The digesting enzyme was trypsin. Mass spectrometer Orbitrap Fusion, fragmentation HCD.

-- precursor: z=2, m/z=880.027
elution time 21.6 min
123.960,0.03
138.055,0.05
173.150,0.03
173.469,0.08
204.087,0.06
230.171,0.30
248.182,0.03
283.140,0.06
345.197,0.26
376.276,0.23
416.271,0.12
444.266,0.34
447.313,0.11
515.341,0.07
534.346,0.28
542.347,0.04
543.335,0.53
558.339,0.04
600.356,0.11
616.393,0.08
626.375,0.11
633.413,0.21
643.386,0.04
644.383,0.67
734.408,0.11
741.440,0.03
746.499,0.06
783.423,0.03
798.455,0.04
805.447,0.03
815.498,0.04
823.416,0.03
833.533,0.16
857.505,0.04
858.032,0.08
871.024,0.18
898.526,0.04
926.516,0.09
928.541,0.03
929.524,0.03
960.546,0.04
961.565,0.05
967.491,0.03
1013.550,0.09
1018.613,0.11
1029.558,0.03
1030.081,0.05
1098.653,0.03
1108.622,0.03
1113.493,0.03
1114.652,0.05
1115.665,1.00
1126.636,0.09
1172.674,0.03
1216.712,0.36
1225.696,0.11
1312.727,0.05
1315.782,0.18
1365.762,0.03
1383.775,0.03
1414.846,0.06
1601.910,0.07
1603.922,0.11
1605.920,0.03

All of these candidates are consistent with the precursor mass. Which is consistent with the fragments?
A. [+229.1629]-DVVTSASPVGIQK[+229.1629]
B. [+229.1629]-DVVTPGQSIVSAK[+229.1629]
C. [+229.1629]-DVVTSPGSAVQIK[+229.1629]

B, peptide [+229.1629]-DVVTPGQSIVSAK[+229.1629]. Totals of matched b and y ions: 11 for A, 24 for B and 11 for C.

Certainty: secure
Assignments:
1115.665 → y9
644.383 → b4
543.335 → b3
1216.712 → y10
444.266 → b2
230.171 → cleaved tag
534.346 → y3
345.197 → b1
376.276 → y1
633.413 → y4
871.024 → precursor-H2O^2
1315.782 → y11
833.533 → y6
416.271 → a2
447.313 → y2
1225.696 → b10
626.375 → b4-H2O
1018.613 → y8
1126.636 → b9
926.516 → b7
1013.550 → b8
616.393 → y4-NH3
515.341 → a3
1414.846 → y12
746.499 → y5
283.140 → internal PGQ
1312.727 → b11
558.339 → y9^2
798.455 → b6
898.526 → a7
741.440 → b5
1108.622 → b9-H2O
1365.762 → b12-H2O
1383.775 → b12